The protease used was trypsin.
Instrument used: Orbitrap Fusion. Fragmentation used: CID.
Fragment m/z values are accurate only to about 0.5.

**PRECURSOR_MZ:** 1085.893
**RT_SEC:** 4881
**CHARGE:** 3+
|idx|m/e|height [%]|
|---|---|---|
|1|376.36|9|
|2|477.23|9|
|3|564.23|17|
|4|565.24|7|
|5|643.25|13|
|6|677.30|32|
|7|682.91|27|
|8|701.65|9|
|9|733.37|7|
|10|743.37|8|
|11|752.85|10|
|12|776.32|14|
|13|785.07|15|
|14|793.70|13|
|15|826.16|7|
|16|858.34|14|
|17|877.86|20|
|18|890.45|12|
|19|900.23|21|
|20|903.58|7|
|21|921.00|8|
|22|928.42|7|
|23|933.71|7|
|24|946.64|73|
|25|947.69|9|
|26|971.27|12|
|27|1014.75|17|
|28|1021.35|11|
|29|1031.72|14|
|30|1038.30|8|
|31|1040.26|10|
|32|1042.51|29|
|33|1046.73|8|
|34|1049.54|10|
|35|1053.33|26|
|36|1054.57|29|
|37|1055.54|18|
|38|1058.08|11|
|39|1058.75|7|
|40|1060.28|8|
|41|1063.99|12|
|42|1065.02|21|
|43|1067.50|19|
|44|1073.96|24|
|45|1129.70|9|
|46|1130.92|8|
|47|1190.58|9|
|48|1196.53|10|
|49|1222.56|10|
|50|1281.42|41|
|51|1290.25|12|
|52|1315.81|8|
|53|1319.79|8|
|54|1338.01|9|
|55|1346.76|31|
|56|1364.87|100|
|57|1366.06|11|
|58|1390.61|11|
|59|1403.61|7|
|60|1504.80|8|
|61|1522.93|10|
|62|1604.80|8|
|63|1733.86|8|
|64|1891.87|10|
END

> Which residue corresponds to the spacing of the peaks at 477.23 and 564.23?
The match is serine (S): gap 87.00, residue mass 87.03.

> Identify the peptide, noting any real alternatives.
[TMT6plex]-QGEVSK[Acetyl]AASADSTTEGTPADGFTVLSTK[TMT6plex] [0.99]

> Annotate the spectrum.
y1+	376.36
y2+	477.23
y3+	564.23
b4+	643.25
y4+	677.30
y11++	682.91
b12++	701.65
y12++	733.37
y5+	776.32
y14++	826.16
b15-H2O++	858.34
b6+	900.23
b17++	946.64
y17++ or b7+	971.27
b19-H2O++	1021.35
b8+	1042.51
y19++	1063.99
b9+	1129.70
y9+	1196.53
b24-H2O++ or b24-NH3++	1281.42
b24++	1290.25
b11+	1315.81
b25-NH3++ or b25-H2O++	1338.01
b25++	1346.76
y11+	1364.87
y11+ 13C	1366.06
b26++	1390.61
y13-H2O+	1504.80
y13+	1522.93
b14+	1604.80
b15+	1733.86
b17+	1891.87

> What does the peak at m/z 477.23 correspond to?
m/z: 477.23 | Ion: y2+ | Description: the last 2 residues (TK), charge 1+